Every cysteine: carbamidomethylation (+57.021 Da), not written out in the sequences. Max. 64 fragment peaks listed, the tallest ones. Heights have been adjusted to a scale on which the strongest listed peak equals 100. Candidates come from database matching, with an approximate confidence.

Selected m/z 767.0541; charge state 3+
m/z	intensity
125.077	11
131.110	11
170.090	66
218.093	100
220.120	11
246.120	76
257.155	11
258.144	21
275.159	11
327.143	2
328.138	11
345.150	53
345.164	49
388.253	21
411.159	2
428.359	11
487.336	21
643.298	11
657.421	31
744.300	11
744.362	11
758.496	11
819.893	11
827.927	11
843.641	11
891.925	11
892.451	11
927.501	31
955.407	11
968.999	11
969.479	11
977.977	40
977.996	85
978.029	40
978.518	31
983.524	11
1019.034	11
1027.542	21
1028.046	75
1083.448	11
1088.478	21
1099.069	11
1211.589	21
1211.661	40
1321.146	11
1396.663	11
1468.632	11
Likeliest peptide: NMVTAQGRDDPNQNTGIVIQK (confidence 99%)
Calculated mass: 2298.1386 Da
Explained intensity: 48%
Bonds covered: 10 of 20
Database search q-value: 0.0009
Measured neutral mass: 2298.140 Da
Fragment assignments: 218.093 is a(2), 258.144 is y(2)-NH3, 327.143 is b(3)-H2O, 328.138 is b(3)-NH3, 345.164 is b(3), 388.253 is y(3), 487.336 is y(4), 657.421 is y(6), 758.496 is y(7), 827.927 is y(15) 2+, 891.925 is y(16) 2+, 927.501 is y(17) 2+, 955.407 is b(9)-H2O, 968.999 is y(18)-H2O 2+, 969.479 is y(18)-NH3 2+, 977.996 is y(18) 2+, 983.524 is y(9)-NH3, 1019.034 is y(19)-NH3 2+, 1027.542 is y(19) 2+, 1088.478 is b(10), 1211.661 is y(11)

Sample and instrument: Organism of origin: Vitis vinifera. The peptides come from proteins digested with trypsin. Acquisition was done on TripleTOF 6600.